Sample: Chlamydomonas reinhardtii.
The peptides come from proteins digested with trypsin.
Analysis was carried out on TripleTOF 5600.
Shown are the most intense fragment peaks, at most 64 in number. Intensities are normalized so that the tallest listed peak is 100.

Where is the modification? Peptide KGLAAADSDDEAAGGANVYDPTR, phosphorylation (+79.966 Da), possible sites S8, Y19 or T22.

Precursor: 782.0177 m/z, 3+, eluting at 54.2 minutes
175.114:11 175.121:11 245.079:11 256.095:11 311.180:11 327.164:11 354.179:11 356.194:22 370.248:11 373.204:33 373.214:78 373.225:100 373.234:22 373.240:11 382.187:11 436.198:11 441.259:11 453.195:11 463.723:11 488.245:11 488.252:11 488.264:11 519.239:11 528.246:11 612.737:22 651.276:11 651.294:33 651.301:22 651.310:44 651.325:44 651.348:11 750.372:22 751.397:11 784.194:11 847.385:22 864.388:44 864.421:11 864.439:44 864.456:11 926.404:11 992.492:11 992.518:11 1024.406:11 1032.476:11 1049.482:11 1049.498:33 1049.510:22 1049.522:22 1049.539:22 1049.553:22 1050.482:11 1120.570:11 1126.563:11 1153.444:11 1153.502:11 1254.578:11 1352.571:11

S8, not Y19, is consistent with b12++ at 612.737, y5+ at 651.310 and y10+ at 1049.498. S8 fits y3+ at 373.225, y5+ at 651.310 and y10+ at 1049.498; the alternative, T22, fails to. The answer is S8, corresponding to KGLAAADS[Phospho]DDEAAGGANVYDPTR.

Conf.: 0.99
Assigned peaks: {"373.23": "y3+", "651.31": "y5+", "1049.50": "y10+", "356.19": "y3-NH3+", "612.74": "b12++", "750.37": "y6+", "847.39": "y7-NH3+", "175.12": "y1+", "370.25": "b4+", "463.72": "b10-H3PO4++", "488.25": "y4+", "528.25": "b11-H3PO4++", "864.42": "y7+", "926.40": "b10-H3PO4+", "992.49": "y9+", "1024.41": "b10+", "1032.48": "y10-NH3+", "1153.44": "b11+", "1254.58": "b14-H3PO4+"}